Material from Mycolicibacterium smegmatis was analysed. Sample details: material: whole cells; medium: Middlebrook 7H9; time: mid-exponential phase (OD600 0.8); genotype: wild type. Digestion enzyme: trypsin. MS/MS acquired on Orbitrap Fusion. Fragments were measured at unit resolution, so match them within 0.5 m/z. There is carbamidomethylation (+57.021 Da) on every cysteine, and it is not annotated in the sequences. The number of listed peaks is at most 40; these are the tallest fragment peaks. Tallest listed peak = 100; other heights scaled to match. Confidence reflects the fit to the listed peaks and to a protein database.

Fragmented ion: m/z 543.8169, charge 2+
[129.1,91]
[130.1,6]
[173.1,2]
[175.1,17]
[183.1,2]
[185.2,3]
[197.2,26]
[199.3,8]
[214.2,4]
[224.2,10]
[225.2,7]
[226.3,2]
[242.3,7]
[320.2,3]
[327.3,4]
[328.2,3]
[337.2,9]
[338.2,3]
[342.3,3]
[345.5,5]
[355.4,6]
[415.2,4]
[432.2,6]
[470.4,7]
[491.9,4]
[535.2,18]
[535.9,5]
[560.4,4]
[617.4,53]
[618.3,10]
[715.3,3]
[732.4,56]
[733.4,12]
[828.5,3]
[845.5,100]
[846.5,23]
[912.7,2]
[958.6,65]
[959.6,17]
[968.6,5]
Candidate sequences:
- KLLDGQSGIR	confident
Modifications: none | Elemental formula: C46H83N15O15 | Calculated mass: 1085.6193 Da | Precursor mass error: -0.1 ppm | Share of listed intensity explained: 68% | Bonds covered: 8 of 9 | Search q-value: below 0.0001 | Protein: 3-oxoacyl-[acyl-carrier-protein] synthase 2 (MSMEG_4328, A0R0B5) | Taxon: Mycolicibacterium smegmatis | Observed mass: 1085.619 Da | Order not fixed by the main ion series: G8-I9
Ions assigned:
175.1  y1
214.2  a2
224.2  b2-H2O
242.3  b2
337.2  b3-H2O
345.5  y3
355.4  b3
432.2  y4
470.4  b4
560.4  y5
617.4  y6
618.3  y6+i
715.3  y7-NH3
732.4  y7
733.4  y7+i
828.5  y8-NH3
845.5  y8
846.5  y8+i
912.7  b9
958.6  y9
959.6  y9+i